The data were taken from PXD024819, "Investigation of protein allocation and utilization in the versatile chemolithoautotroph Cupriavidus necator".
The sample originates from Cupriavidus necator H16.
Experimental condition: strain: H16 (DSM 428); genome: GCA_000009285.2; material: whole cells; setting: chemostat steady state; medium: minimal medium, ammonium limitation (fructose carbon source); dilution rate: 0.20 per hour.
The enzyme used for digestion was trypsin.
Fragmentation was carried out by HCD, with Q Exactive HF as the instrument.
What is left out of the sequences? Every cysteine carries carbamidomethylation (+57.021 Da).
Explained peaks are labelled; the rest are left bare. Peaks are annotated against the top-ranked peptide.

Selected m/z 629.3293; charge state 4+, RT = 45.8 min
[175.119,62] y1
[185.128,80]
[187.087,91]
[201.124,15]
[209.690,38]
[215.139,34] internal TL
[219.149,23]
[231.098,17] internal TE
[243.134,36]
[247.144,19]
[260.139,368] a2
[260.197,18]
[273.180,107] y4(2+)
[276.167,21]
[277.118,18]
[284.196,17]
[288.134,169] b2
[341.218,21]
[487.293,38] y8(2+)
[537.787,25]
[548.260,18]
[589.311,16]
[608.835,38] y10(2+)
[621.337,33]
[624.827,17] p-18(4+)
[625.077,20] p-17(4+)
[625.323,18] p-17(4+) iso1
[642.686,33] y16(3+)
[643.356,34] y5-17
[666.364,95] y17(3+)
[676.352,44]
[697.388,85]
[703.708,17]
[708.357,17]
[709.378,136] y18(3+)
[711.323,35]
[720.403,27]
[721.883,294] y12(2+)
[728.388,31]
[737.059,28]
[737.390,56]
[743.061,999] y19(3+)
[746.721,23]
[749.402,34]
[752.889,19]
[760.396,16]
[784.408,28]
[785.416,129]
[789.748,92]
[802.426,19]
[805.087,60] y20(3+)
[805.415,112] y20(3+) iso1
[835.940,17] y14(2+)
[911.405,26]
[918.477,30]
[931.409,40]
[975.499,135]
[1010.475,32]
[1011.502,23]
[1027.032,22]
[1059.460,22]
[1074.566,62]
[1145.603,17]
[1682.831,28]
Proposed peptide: TWTEAVRIDPENETLVDTLRR - 0.99
PTMs: none; Elemental formula: C108H176N32O37; Intensity explained: 62%; Organism: Cupriavidus necator; Measured neutral mass: 2513.288 Da
Probably co-isolated: LAVGLESVDDLK, charge 2, m/z 629.85; its peaks: b2 185.128, y2 260.197, b3 284.196, b4 341.218, y6 676.352, y8 918.477, y9 975.499, y10 1074.566, y11 1145.603